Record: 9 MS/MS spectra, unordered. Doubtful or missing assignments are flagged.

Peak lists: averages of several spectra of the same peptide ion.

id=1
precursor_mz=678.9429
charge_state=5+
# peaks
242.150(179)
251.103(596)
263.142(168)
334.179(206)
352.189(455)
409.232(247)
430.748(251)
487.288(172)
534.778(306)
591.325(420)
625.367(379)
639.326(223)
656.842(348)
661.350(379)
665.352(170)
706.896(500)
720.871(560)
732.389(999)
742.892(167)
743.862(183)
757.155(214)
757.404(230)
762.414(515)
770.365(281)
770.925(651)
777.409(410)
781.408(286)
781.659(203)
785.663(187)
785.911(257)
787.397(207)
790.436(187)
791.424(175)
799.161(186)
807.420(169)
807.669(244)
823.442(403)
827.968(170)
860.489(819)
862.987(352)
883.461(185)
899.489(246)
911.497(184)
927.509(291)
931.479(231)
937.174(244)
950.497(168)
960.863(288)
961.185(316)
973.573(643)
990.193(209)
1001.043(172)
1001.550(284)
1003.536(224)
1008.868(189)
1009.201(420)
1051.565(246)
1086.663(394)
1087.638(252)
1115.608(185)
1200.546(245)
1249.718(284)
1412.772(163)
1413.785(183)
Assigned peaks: y6 = 661.350; y7 = 732.389; y8 = 860.489; y8++ = 430.748; y9 = 973.573; y9++ = 487.288; y10 = 1086.663; y11 = 1249.718; y11++ = 625.367; y12 = 1412.772; y12++ = 706.896; y13++ = 770.925; y15++ = 862.987; y16++ = 927.509; y17++ = 1001.043; y18++ = 1051.565; y19++ = 1115.608; y21+++ = 823.442; y25+++ = 961.185; y26+++ = 990.193; y27+++ = 1009.201; b2 = 251.103; y13-NH3++ = 762.414; b21-H2O++ = 1200.546; internal-IQ = 242.150; y17++ isotope = 1001.550; y12 isotope = 1413.785
Ranked matches:
- YSDGSAN(deam)NLTHKTFEAIQYYLLKASNELAK	0.60
- YSDGSANN(deam)LTHKTFEAIQYYLLKASNELAK	0.35

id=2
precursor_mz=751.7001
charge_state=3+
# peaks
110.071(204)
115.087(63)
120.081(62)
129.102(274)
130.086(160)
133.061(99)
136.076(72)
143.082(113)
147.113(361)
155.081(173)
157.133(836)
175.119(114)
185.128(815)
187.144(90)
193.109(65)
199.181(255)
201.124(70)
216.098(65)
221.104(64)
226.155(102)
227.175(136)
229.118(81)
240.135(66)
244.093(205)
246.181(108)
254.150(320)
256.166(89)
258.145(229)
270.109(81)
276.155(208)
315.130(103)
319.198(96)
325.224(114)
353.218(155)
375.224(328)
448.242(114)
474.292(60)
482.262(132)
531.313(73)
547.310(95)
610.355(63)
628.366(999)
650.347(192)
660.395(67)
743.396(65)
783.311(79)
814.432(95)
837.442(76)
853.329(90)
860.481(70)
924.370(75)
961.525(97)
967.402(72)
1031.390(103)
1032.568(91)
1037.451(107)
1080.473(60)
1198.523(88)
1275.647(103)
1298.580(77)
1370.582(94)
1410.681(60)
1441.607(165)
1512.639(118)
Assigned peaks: y1 = 147.113; y2 = 276.155; y3 = 375.224; y4 = 474.292; y5 = 531.313; y6 = 628.366; y7 = 743.396; y8 = 814.432; b2 = 185.128; b3 = 256.166; b11 = 1037.451; y1-H2O = 129.102; y1-NH3 = 130.086; y2-H2O = 258.145; y6-H2O = 610.355; a2 = 157.133; internal-AA-CO = 115.087; internal-AA = 143.082; internal-PG = 155.081; internal-VE-CO = 201.124; internal-VE = 229.118; internal-PGV = 254.150; internal-DPG = 270.109; internal-PGVV = 353.218; internal-PGVVE = 482.262
Ranked matches:
- IAAGDTSNLGDTSTLADPGVVEK with a sodium ion in place of a proton (+21.982 Da); the site is not settled	0.99

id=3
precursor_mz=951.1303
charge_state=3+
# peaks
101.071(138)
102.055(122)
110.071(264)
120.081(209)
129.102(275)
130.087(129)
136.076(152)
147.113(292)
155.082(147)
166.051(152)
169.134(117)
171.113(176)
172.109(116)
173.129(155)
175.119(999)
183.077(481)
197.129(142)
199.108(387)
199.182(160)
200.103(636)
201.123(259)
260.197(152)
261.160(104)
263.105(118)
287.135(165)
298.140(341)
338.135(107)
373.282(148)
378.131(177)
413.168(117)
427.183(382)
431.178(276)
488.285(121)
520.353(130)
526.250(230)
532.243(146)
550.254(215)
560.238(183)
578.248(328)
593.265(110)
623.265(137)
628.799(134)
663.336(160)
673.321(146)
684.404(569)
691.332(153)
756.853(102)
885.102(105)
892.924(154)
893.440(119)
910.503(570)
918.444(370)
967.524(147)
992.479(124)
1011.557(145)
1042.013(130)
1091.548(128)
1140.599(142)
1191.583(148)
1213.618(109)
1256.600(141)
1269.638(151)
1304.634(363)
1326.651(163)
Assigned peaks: y1 = 175.119; y4 = 488.285; y6 = 684.404; y8 = 910.503; y9 = 1011.557; y10 = 1140.599; y11 = 1269.638; y22++ = 1213.618; y24++ = 1326.651; b2 = 200.103; y2-NH3 = 287.135; b2-NH3 = 183.077; a2 = 172.109; internal-PEA = 298.140; internal-PEAE = 427.183; internal-PEAEV = 526.250; immonium Q = 101.071; immonium E = 102.055
Ranked matches:
- AQPEAEVVAQPEPVVEETPEPVAIER plus a potassium ion in place of a proton (+37.956 Da), site not determined	0.90

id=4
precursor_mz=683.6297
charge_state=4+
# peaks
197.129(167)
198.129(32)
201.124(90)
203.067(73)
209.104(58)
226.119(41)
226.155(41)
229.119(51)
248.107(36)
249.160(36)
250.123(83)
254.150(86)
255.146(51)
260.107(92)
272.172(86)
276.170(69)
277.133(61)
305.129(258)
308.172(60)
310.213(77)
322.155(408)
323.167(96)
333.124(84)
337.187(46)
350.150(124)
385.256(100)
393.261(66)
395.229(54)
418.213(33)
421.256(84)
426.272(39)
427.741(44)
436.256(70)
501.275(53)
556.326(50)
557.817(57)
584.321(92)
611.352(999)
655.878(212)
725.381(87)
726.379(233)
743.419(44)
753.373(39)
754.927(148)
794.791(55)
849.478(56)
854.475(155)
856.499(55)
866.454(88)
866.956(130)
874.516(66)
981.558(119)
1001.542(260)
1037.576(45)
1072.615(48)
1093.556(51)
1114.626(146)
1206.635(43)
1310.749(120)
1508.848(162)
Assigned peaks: y2 = 272.172; y3 = 385.256; y5 = 611.352; y6 = 726.379; y7 = 854.475; y7++ = 427.741; y8 = 1001.542; y8++ = 501.275; y9 = 1114.626; y9++ = 557.817; y11 = 1310.749; y11++ = 655.878; y13 = 1508.848; y13++ = 754.927; y18++ = 981.558; y22+++ = 794.791; b2 = 350.150; y2-NH3 = 255.146; a2 = 322.155; internal-PV = 197.129; internal-SI = 201.124; internal-AH = 209.104; internal-PGV = 254.150; internal-FK = 276.170; internal-VAH = 308.172; internal-PVI = 310.213; internal-PTPV = 395.229; internal-LVAH = 421.256; internal-PV isotope = 198.129
Ranked matches:
- WYLVAHPGVSIPTPVIFKDPELPR	0.90
Mods: none
Calculated monoisotopic mass: 2730.4897 Da
Intensity explained: 67%
Bond coverage: 11 of 23

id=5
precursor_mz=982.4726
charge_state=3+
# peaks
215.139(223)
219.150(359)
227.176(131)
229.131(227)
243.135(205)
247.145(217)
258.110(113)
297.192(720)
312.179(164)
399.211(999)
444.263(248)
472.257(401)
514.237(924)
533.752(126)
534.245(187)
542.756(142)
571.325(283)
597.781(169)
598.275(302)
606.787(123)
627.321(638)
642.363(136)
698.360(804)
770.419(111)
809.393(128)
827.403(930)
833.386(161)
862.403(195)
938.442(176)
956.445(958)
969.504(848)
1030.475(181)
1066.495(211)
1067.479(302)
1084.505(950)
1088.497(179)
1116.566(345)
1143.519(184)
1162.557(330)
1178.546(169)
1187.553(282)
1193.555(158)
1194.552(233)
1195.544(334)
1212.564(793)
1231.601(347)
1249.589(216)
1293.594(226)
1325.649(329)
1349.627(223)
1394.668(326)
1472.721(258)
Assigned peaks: y2 = 312.179; y3 = 399.211; y4 = 514.237; y5 = 627.321; y6 = 698.360; y7 = 827.403; y8 = 956.445; y9 = 1084.505; y9++ = 542.756; y10 = 1212.564; y10++ = 606.787; y11 = 1325.649; y12 = 1472.721; y7-H2O = 809.393; y8-H2O = 938.442; y9-H2O = 1066.495; y9-NH3 = 1067.479; y9-H2O++ = 533.752; y9-NH3++ = 534.245; y10-H2O = 1194.552; y10-NH3 = 1195.544; y10-H2O++ = 597.781; y10-NH3++ = 598.275; internal-FV-CO = 219.150; internal-FV = 247.145; internal-QE = 258.110; internal-PGGIF = 472.257; internal-PGGIFV = 571.325
Ranked matches:
- CLNPGGIFVAQNGVCFLQQEEAIDSHR	0.90
Mods: none
Calculated monoisotopic mass: 2944.3960 Da
Intensity explained: 64%
Bond coverage: 11 of 26

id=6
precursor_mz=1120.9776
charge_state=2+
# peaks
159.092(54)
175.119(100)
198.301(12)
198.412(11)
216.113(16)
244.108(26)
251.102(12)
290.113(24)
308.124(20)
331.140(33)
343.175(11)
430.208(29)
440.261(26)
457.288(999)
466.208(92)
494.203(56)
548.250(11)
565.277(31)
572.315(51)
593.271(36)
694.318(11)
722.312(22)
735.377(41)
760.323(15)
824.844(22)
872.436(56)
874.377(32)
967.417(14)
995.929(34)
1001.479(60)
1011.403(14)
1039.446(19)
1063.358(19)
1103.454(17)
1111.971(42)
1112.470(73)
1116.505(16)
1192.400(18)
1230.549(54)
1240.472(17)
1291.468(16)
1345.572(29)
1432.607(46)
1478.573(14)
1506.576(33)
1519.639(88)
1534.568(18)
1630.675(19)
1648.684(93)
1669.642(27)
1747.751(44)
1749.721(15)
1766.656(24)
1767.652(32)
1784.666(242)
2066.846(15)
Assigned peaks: y1 = 175.119; y4 = 457.288; y5 = 572.315; y6 = 735.377; y7 = 872.436; y8 = 1001.479; y9 = 1116.505; y10 = 1230.549; y11 = 1345.572; y12 = 1432.607; y13 = 1519.639; y13++ = 760.323; y14 = 1648.684; y14++ = 824.844; y15 = 1747.751; y15++ = 874.377; y16++ = 967.417; y17++ = 995.929; y18++ = 1039.446; b2 = 251.102; b3 = 308.124; b4 = 494.203; b5 = 593.271; b6 = 722.312; b9 = 1011.403; b11 = 1240.472; b13 = 1506.576; b14 = 1669.642; b15 = 1784.666; b18 = 2066.846; y4-NH3 = 440.261; y14-H2O = 1630.675; b3-H2O = 290.113; b15-H2O = 1766.656; b15-NH3 = 1767.652; a4 = 466.208; a5 = 565.277; a6 = 694.318; a13 = 1478.573; precursor-H2O++ = 1111.971; precursor-NH3++ = 1112.470; internal-GW-CO = 216.113; internal-GW = 244.108; internal-SGW = 331.140; internal-GWV = 343.175; internal-SGWV = 430.208; immonium W = 159.092
Ranked matches:
- YSGWVESSDNDEHYDPGKR	0.99
Mods: none
Calculated monoisotopic mass: 2239.9407 Da
Intensity explained: 95%
Bond coverage: 16 of 18

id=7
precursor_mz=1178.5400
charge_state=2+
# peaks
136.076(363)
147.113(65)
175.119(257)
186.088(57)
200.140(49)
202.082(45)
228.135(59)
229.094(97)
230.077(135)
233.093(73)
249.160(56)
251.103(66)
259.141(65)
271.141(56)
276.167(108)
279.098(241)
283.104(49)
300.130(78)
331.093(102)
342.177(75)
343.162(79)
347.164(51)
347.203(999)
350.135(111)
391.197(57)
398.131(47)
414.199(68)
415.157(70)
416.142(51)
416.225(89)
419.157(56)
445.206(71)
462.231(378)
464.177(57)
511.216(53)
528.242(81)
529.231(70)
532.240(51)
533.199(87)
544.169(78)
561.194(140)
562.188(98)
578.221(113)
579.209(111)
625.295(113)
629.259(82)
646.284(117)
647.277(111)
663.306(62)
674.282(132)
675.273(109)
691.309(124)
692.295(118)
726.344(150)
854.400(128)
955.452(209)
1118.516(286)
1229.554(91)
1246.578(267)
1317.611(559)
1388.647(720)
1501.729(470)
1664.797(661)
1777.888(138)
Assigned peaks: y1 = 175.119; y2 = 276.167; y3 = 347.203; y4 = 462.231; y5 = 625.295; y6 = 726.344; y7 = 854.400; y8 = 955.452; y9 = 1118.516; y10 = 1246.578; y11 = 1317.611; y12 = 1388.647; y13 = 1501.729; y14 = 1664.797; y15 = 1777.888; b2 = 279.098; b3 = 350.135; b4 = 464.177; b5 = 579.209; b6 = 692.295; y2-NH3 = 259.141; y4-NH3 = 445.206; y10-NH3 = 1229.554; b5-H2O = 561.194; b6-H2O = 674.282; b6-NH3 = 675.273; a2 = 251.103; internal-AN = 186.088; internal-NN(deam)-CO = 202.082; internal-NN(deam) = 230.077; internal-AAQ = 271.141; internal-NN(deam)I = 343.162; internal-ANN(deam)I = 414.199; internal-DANN(deam) = 416.142; immonium Y = 136.076; b5-H2O isotope = 562.188
Ranked matches:
- YDANN(deam)IYLAAQYTQTYN(deam)ATR	0.80
- YDAN(deam)NIYLAAQYTQTYN(deam)ATR	0.15

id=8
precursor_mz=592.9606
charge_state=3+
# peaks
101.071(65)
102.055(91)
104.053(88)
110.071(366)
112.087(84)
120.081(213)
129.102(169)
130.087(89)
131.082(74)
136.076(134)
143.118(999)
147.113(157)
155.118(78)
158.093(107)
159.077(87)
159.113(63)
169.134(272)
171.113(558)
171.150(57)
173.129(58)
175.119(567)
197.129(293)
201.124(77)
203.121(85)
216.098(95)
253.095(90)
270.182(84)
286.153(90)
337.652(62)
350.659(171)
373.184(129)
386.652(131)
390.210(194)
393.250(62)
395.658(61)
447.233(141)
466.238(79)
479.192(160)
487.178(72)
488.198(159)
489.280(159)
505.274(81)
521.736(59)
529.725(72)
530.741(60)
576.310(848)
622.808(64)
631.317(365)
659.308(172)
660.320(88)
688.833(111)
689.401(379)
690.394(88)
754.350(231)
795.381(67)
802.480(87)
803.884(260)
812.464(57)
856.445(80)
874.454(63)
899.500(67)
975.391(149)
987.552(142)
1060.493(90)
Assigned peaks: y1 = 175.119; y3 = 390.210; y4 = 489.280; y5 = 576.310; y6 = 689.401; y7 = 802.480; y9 = 987.552; y11++ = 631.317; y12++ = 688.833; y13++ = 754.350; y14++ = 803.884; b2 = 171.113; b3 = 270.182; b7++ = 395.658; b9 = 975.391; b9++ = 488.198; y1-NH3 = 158.093; y2-NH3 = 286.153; y3-NH3 = 373.184; y8-NH3 = 899.500; y11-NH3++ = 622.808; b9-H2O++ = 479.192; a2 = 143.118; internal-IS-CO = 173.129; internal-IS = 201.124; internal-SQ = 216.098; internal-DH = 253.095; immonium Q = 101.071; immonium M = 104.053; immonium H = 110.071; immonium R-NH3 = 112.087; y6 isotope = 690.394
Ranked matches:
- AVVMDHDANIISVSQR with a sodium ion in place of a proton (+21.982 Da) (unlocalised)	0.99

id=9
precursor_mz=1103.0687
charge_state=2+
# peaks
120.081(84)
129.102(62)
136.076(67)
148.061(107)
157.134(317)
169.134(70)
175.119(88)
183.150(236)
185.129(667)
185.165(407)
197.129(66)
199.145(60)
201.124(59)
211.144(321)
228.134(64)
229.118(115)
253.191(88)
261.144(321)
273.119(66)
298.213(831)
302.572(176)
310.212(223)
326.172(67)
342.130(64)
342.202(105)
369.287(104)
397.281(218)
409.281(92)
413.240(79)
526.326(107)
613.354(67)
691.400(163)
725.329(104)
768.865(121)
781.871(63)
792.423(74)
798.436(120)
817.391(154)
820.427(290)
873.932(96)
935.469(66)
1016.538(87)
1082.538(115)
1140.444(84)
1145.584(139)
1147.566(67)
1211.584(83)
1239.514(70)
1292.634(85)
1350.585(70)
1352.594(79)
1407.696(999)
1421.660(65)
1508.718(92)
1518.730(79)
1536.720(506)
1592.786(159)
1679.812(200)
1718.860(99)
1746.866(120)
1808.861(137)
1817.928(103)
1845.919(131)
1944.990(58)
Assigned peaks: y1 = 148.061; y2 = 261.144; y8 = 935.469; y9 = 1082.538; y10 = 1211.584; y14 = 1592.786; y15 = 1679.812; y16 = 1808.861; b2 = 185.129; b3 = 298.213; b4 = 397.281; b5 = 526.326; b6 = 613.354; b8 = 798.436; b14 = 1536.720; b16 = 1746.866; b17 = 1845.919; b18 = 1944.990; y3-H2O = 342.202; y11-H2O = 1292.634; a2 = 157.134; a4 = 369.287; a14 = 1508.718; a16 = 1718.860; a17 = 1817.928; internal-PV-CO = 169.134; internal-PL-CO = 183.150; internal-PV = 197.129; internal-VV = 199.145; internal-VE-CO = 201.124; internal-PL = 211.144; internal-VE = 229.118; internal-SGQ = 273.119; internal-PLV = 310.212; internal-PVE = 326.172; internal-PLVV = 409.281; immonium F = 120.081
Ranked matches:
- AILVESGQPVEFDEPLVVIE with a sodium ion in place of a proton (+21.982 Da); the site is not settled	0.99

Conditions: The sample under study is from Escherichia coli. The data were collected using HCD fragmentation.